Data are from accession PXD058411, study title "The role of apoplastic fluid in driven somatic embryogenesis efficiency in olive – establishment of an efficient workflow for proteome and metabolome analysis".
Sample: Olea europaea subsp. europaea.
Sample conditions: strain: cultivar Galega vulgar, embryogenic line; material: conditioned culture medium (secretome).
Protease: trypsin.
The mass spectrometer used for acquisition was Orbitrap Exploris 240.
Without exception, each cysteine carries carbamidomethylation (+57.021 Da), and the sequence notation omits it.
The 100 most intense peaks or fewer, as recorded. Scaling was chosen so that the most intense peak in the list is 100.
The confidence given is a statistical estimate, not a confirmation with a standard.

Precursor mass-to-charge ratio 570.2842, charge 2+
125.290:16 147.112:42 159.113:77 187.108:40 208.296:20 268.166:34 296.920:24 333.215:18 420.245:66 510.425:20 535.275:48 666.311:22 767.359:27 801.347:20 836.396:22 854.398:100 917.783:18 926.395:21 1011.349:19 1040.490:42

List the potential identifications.
VSVSTMN[Deamidated]SSVK
Chance of being right: 0.99

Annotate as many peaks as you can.
854.398 = y8 | 159.113 = a2 | 420.245 = y4 | 535.275 = y5 | 1040.490 = y10 | 147.112 = y1 | 187.108 = b2 | 268.166 = b3-H2O | 767.359 = y7 | 666.311 = y6 | 333.215 = y3

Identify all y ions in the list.
y1, y3, y4, y5, y6, y7, y8 and y10.